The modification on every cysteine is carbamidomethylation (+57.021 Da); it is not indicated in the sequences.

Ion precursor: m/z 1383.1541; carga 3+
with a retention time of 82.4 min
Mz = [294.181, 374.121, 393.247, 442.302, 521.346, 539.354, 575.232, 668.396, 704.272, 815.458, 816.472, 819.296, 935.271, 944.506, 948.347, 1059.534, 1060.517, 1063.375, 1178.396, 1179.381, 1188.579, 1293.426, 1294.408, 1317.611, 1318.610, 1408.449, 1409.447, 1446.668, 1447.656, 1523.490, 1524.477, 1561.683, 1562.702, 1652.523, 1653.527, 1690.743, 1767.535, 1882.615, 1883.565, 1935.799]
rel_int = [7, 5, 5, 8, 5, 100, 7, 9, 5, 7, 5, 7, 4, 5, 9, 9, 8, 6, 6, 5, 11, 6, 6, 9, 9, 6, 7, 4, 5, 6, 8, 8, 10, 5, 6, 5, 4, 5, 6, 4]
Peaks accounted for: 442.302 y4 | 539.354 y5 +P | 668.396 y6 +E | 815.458 y7 +F | 944.506 y8 +E | 1059.534 y9 +D | 1188.579 y10 +E | 1317.611 y11 +E | 1446.668 y12 +E | 1561.683 y13 +D | 1690.743 y14 +E | 575.232 b5 | 704.272 b6 +E | 819.296 b7 +D | 948.347 b8 +E | 1063.375 b9 +D | 1178.396 b10 +D | 1293.426 b11 +D | 1408.449 b12 +D | 1523.490 b13 +D | 1652.523 b14 +E | 1767.535 b15 +D | 294.181 PPV internal | 374.121 EDE internal | 393.247 PPVV internal | 1318.610 y11 M+1 | 1409.447 b12 M+1 | 1653.527 b14 M+1
Best match: KEDSDEDEDDDDDEDDSDEDEEDEEEDEFEPPVVK
Assignment confidence: confident
Modifications: none
Formula: C163H231N37O90
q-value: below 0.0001
Order taken from the database: K1-D5, D16-E21, P32-K35

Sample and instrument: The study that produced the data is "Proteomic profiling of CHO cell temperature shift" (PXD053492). Biological source: Cricetulus griseus. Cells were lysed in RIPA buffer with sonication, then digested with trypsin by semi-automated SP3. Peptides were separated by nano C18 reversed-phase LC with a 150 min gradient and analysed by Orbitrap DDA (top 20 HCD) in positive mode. Recorded for this sample: strain: CHO-K1 (monoclonal antibody producing); material: cells; medium: SFM-II; treatment: 37 °C (no shift). Digestion was done with trypsin. MS2 spectra: HCD, acquired on Orbitrap Eclipse.